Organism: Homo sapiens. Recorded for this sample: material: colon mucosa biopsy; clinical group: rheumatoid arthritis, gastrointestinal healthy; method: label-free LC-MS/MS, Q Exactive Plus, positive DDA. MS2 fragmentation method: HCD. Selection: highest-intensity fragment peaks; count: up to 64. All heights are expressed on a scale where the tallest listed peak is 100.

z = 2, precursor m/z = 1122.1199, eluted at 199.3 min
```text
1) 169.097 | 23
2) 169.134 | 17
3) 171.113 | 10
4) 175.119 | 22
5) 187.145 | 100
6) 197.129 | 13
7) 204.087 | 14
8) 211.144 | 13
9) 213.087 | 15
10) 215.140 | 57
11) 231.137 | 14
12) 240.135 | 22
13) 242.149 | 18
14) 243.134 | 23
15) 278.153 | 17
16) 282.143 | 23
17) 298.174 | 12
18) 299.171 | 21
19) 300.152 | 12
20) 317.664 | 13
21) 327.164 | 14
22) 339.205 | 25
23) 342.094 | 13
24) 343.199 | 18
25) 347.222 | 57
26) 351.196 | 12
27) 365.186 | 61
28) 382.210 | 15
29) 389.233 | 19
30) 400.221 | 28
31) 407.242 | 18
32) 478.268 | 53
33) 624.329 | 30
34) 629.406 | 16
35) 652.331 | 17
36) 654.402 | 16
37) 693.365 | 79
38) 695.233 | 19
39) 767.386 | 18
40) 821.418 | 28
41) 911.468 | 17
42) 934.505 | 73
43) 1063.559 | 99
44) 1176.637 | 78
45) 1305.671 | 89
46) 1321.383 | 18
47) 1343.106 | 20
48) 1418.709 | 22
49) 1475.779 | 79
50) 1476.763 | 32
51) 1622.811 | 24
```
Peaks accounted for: y2 +MK at 278.153, y3 +S at 365.186, y4 +L at 478.268, y6 +SQ at 693.365, y7 +Q at 821.418, y8 +L at 934.505, y9 +E at 1063.559, y10 +I at 1176.637, y11 +E at 1305.671, y13 +GL at 1475.779, int(GL) at 171.113, int(TL-CO) at 187.145, int(TL-H2O) at 197.129, int(TL) at 215.140, int(LQ) at 242.149, int(LE) at 243.134, int(LQG) at 299.171, int(TLQ) at 343.199, int(TLQG) at 400.221
Top candidate: LRRTLQGLEIELQSQLSMK
Probability correct: 90%
Alternatives: n/a
Modified residues: none | Formula: C96H171N29O30S | Explained intensity: 60% | Bond coverage: 10 of 18 | Measured neutral mass: 2242.225 Da